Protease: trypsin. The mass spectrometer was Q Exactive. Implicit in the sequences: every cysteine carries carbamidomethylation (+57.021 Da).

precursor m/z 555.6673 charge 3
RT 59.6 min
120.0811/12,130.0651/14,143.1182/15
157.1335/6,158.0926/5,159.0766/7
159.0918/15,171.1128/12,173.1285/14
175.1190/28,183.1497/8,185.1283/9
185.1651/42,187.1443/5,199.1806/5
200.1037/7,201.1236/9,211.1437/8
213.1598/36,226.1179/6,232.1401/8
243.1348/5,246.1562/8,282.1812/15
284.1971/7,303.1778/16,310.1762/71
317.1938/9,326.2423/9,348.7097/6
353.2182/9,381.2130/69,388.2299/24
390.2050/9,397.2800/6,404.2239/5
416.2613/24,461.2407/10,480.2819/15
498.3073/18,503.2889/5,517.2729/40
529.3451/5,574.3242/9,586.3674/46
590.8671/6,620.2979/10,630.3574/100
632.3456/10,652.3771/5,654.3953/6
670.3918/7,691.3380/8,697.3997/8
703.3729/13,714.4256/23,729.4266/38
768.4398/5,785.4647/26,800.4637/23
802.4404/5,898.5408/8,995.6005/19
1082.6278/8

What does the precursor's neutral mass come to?
1663.980 Da, found by subtracting 1.00728 from the m/z and multiplying the difference by 3.

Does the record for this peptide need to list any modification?
The answer is no.

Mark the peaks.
{"y1 +R": 175.1190, "y2 +G": 232.1401, "y3 +A": 303.1778, "y4 +L": 416.2613, "y5 +L": 529.3451, "y6 +G": 586.3674, "y7 +Q": 714.4256, "y8 +A": 785.4647, "y9 +L": 898.5408, "y10 +P": 995.6005, "y10 2+": 498.3073, "y11 +S": 1082.6278, "b2 +IV": 213.1598, "b3 +I": 326.2423, "b4 +A": 397.2800, "b6 +WS": 670.3918, "y1-NH3": 158.0926, "y7-NH3": 697.3997, "y8-NH3": 768.4398, "b6-H2O": 652.3771, "a2": 185.1651, "internal PLA": 282.1812, "internal VIA": 284.1971, "imm. W": 159.0918}

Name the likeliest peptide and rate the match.
IVIAWSPLAQGLLAGR (0.99)

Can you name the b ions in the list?
b2, b3, b4 and b6.